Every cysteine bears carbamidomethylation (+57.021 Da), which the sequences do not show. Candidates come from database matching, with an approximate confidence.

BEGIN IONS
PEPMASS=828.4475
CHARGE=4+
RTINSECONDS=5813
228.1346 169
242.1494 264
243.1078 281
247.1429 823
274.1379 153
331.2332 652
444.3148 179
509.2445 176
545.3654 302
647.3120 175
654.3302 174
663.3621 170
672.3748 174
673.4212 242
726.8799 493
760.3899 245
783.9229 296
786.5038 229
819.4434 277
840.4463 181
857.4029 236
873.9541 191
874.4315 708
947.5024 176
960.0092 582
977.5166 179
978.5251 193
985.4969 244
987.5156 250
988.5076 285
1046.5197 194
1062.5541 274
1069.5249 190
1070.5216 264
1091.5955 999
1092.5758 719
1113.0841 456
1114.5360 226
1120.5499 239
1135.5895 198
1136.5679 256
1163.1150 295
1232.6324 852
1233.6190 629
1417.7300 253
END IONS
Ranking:
  KNQEFINIVTHQLLQSGKSDEDIQTILAK (confident)
PTMs: none
Elemental formula: C145H240N40O48
Mass error: +1.2 ppm
Matched intensity: 40%
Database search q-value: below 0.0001
Species: Streptococcus mutans
What each peak is: 331.2332: y3 +LAK | 444.3148: y4 +I | 545.3654: y5 +T | 673.4212: y6 +Q | 786.5038: y7 +I | 1232.6324: y11 | 1417.7300: y13 +GK | 1062.5541: y19++ | 1113.0841: y20++ +T | 647.3120: b5 | 760.3899: b6 +I | 874.4315: b7 +N | 987.5156: b8 +I | 726.8799: b12++ | 947.5024: b16++ | 857.4029: b7-NH3 | 654.3302: b11-NH3++

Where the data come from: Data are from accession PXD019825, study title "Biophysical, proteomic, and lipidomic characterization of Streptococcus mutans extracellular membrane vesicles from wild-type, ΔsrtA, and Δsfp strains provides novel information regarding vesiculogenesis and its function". This sample is of Streptococcus mutans serotype C origin. Conditions of this sample: material: cytoplasmic membrane; medium: Terleckyj defined medium; genotype: srtA deletion. Protein cleavage by trypsin. Acquired on Q Exactive HF.